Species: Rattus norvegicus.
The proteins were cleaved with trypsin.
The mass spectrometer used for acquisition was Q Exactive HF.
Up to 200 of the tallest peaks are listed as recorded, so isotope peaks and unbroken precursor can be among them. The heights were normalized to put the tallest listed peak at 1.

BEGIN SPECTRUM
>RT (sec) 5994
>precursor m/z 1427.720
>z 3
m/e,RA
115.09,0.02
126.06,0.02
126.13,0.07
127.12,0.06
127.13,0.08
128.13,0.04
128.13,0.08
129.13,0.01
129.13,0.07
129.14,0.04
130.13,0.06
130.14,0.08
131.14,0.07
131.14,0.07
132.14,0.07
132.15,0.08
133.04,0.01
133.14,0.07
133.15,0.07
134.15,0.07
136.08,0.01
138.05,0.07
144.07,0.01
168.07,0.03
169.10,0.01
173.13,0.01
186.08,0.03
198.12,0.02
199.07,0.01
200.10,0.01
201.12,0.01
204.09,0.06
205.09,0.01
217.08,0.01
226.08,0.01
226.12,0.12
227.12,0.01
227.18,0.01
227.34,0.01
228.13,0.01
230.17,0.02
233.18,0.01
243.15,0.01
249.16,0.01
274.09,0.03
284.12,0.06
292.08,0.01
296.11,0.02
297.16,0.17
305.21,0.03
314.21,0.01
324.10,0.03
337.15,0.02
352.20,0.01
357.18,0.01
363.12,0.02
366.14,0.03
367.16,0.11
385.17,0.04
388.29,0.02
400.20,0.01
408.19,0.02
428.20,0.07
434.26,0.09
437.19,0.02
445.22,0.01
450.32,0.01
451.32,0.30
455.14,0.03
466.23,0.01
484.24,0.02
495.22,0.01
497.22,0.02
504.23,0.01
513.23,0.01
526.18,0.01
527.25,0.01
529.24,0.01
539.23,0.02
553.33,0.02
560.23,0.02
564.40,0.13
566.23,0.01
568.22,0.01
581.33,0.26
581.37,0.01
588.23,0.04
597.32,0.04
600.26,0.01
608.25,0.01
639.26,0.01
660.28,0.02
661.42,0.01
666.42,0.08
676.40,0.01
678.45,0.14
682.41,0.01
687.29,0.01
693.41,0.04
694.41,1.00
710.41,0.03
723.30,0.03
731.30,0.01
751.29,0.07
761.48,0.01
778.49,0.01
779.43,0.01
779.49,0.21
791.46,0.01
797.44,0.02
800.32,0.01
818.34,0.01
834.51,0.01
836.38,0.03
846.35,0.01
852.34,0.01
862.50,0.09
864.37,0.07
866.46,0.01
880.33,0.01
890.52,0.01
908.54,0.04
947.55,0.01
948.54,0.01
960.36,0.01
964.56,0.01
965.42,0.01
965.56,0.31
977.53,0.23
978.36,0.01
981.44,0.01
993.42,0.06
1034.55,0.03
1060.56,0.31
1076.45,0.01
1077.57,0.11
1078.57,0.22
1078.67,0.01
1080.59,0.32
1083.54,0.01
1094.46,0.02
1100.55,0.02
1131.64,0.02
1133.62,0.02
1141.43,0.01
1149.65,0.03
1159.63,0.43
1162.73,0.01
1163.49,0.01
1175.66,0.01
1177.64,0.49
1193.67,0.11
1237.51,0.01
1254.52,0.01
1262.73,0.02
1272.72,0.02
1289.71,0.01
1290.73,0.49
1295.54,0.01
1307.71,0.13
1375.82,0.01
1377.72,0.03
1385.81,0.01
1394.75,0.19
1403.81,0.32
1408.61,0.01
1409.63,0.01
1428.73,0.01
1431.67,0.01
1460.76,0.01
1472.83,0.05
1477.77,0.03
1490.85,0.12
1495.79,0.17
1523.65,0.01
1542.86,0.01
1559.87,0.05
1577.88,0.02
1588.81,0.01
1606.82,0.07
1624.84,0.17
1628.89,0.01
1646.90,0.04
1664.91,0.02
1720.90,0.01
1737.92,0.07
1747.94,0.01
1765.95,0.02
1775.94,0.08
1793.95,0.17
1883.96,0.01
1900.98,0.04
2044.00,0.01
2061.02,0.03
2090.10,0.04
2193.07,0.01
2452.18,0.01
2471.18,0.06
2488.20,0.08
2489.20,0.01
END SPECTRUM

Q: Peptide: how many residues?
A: Length: 33 residues.

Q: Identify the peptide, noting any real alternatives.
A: (+304.21)-EFIPADTVLLSSSEPQAMC(+57.02)YIETSNLDGETNLK(+304.21), almost certain

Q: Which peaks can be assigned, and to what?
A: y(1) at 451.32, y(2) at 564.40, y(3) at 678.45, y(4) at 779.49, y(5) at 908.54, y(6) at 965.56, y(7) at 1080.59, y(8) at 1193.67, y(9) at 1307.71, y(10) at 1394.75, y(11) at 1495.79, y(12) at 1624.84, y(13) at 1737.92, y(14) at 1900.98, y(15) at 2061.02, y(19) at 2488.20, b(1) at 434.26, b(2) at 581.33, b(3) at 694.41, b(4) at 791.46, b(5) at 862.50, b(6) at 977.53, b(7) at 1078.57, b(8) at 1177.64, b(9) at 1290.73, b(10) at 1403.81, b(11) at 1490.85, b(12) at 1577.88, b(13) at 1664.91, b(14) at 1793.95, b(17) at 2090.10, y(3)-NH3 at 661.42, y(4)-H2O at 761.48, y(5)-H2O at 890.52, y(6)-H2O at 947.55, y(6)-NH3 at 948.54, y(8)-H2O at 1175.66, y(9)-H2O at 1289.71, y(10)-NH3 at 1377.72, y(11)-H2O at 1477.77, y(12)-H2O at 1606.82, y(13)-NH3 at 1720.90, y(14)-NH3 at 1883.96, y(15)-NH3 at 2044.00, y(19)-NH3 at 2471.18, b(3)-H2O at 676.40, b(7)-H2O at 1060.56, b(8)-H2O at 1159.63, b(9)-H2O at 1272.72, b(10)-H2O at 1385.81, b(11)-H2O at 1472.83, b(12)-H2O at 1559.87, b(13)-H2O at 1646.90, b(14)-H2O at 1775.94, a(2) at 553.33, a(3) at 666.42, a(5) at 834.51, a(8) at 1149.65, a(9) at 1262.73, a(10) at 1375.82, a(14) at 1765.95, int. PA at 169.10, int. TV-CO at 173.13, int. PQ-CO at 198.12, int. DT-H2O at 199.07, int. QA at 200.10, int. TV at 201.12, int. DT at 217.08, int. PQ at 226.12, int. LL at 227.18, int. NL at 228.13, int. PAD at 284.12, int. MC(+57.02) at 292.08, int. C(+57.02)Y-CO at 296.11, int. PQA at 297.16, int. TVL at 314.21, int. C(+57.02)Y at 324.10, int. AMC(+57.02) at 363.12, int. PADT at 385.17, int. PQAM at 428.20, int. C(+57.02)YI at 437.19, int. MC(+57.02)Y at 455.14, int. PADTV at 484.24, int. AMC(+57.02)Y at 526.18, int. C(+57.02)YIE at 566.23, int. MC(+57.02)YI at 568.22, int. PQAMC(+57.02) at 588.23, int. PADTVL at 597.32, int. PQAMC(+57.02)Y at 751.29, Imm-C(cam) at 133.04, Imm-Y at 136.08, cleaved tag at 305.21, tag reporter at 126.13, tag reporter at 127.12, tag reporter at 127.13, tag reporter at 128.13, tag reporter at 128.13, tag reporter at 129.13, tag reporter at 129.13, tag reporter at 129.14, tag reporter at 130.13, tag reporter at 130.14, tag reporter at 131.14, tag reporter at 131.14, tag reporter at 132.14, tag reporter at 132.15, tag reporter at 133.14, tag reporter at 133.15, tag reporter at 134.15, int. PQ isotope at 227.12, y(19) isotope at 2489.20

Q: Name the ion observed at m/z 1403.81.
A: m/z 1403.81 corresponds to b(10), i.e. the first 10 residues (EFIPADTVLL), charge 1+.

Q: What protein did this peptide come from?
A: Phospholipid-transporting ATPase (Atp8a1, A6JDA0), residues 163 to 195.